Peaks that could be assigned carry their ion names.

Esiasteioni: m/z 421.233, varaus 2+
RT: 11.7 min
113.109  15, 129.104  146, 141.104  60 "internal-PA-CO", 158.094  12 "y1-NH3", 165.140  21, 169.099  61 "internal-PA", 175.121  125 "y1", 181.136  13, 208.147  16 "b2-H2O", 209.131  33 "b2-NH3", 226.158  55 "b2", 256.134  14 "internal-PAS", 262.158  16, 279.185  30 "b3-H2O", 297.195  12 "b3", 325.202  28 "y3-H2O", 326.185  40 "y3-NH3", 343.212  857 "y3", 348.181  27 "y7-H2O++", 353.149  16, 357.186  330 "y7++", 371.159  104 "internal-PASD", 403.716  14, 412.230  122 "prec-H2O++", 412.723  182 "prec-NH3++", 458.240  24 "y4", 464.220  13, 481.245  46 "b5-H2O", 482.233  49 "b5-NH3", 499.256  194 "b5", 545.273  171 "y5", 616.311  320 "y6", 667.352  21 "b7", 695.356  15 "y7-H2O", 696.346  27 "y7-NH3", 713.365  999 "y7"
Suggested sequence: KPASDPAR - firm, 99%
Modifications: none; Molecular formula: C35H60N12O12; Share of listed intensity explained: 94%; Backbone bonds with an ion: 6 of 7; Source protein: Fc receptor-like protein 5 (FCRL5, Q96RD9); Order not fixed by the main ion series: P6-A7

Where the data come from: Sample from Homo sapiens. Digestion enzyme: trypsin. Ion dissociation was performed by HCD.